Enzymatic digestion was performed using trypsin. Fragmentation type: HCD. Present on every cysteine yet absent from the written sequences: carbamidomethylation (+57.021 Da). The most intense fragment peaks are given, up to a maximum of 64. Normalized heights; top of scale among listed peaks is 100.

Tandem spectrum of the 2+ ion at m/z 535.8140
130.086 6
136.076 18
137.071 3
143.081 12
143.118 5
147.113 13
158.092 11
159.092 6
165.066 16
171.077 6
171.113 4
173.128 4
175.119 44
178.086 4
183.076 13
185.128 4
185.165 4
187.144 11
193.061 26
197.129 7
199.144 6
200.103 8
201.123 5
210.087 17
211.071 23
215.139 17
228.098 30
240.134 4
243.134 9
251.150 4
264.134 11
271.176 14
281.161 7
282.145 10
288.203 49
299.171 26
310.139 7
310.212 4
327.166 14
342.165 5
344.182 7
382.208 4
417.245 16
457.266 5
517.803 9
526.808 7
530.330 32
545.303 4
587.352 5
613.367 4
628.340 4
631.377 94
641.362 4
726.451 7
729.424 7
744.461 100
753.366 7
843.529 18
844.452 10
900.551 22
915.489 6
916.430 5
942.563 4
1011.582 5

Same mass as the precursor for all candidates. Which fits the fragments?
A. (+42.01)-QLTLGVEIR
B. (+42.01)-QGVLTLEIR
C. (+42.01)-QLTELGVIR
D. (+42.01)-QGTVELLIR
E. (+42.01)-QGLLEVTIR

(B)
Matched b and y ions stand at 5 for A, 11 for B, 4 for C, 6 for D and 6 for E.

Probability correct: 99%
Peak labels:
ion	m/z
a1	143.081
y1-17	158.092
b1	171.077
y1	175.119
int. LT-28	187.144
int. LT-18	197.129
a2	200.103
b2-18	210.087
b2-17	211.071
int. LT	215.139
b2	228.098
int. LE	243.134
y2-17	271.176
y2	288.203
a3	299.171
b3-17	310.139
b3	327.166
int. TLE	344.182
y3	417.245
int. LTLE	457.266
prec-18^2+	526.808
y4	530.330
y5-18	613.367
y5	631.377
y6-18	726.451
y6	744.461
y7	843.529
y8	900.551